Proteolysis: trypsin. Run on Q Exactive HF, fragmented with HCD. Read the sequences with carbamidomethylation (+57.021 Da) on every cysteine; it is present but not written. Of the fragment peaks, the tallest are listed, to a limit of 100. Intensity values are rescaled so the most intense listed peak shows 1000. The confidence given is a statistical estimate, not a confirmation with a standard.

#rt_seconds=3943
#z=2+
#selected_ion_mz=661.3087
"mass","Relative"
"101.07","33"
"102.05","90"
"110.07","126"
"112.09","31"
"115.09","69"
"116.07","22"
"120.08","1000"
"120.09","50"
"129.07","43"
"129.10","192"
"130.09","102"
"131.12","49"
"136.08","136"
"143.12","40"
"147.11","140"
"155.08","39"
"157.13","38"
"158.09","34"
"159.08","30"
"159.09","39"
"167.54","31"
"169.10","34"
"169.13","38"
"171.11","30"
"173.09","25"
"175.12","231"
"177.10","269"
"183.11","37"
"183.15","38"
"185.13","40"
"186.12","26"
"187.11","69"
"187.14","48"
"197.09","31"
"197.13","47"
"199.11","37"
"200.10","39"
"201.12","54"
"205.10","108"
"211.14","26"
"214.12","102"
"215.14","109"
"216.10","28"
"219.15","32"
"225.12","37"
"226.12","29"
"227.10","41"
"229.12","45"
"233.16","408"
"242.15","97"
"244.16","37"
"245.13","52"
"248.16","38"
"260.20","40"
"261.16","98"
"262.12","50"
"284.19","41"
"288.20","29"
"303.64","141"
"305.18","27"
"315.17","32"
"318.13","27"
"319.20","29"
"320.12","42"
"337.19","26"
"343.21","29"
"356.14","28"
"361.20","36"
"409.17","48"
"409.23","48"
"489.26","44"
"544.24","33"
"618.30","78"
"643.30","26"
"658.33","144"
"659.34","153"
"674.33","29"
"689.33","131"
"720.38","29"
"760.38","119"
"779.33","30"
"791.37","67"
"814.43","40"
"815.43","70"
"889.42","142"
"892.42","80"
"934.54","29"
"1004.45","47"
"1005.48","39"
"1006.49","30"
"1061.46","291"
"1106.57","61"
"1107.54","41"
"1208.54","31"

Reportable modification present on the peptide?
No modification to report.

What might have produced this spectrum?
LFGDEAAEQWR (confident, 99%)

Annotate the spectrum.
120.08 is imm. F | 233.16 is a2 | 1061.46 is y9 | 175.12 is y1 | 889.42 is y7 | 689.33 is y5 | 760.38 is y6 | 261.16 is b2 | 102.05 is imm. E | 618.30 is y4 | 1004.45 is y8 | 489.26 is y3 | 320.12 is FGD internal | 159.09 is imm. W | 361.20 is y2 | 158.09 is y1-NH3 | 544.24 is b5-H2O | 101.07 is imm. Q | 1208.54 is y10 | 112.09 is imm. R-NH3

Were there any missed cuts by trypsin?
Zero missed sites.

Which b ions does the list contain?
b2.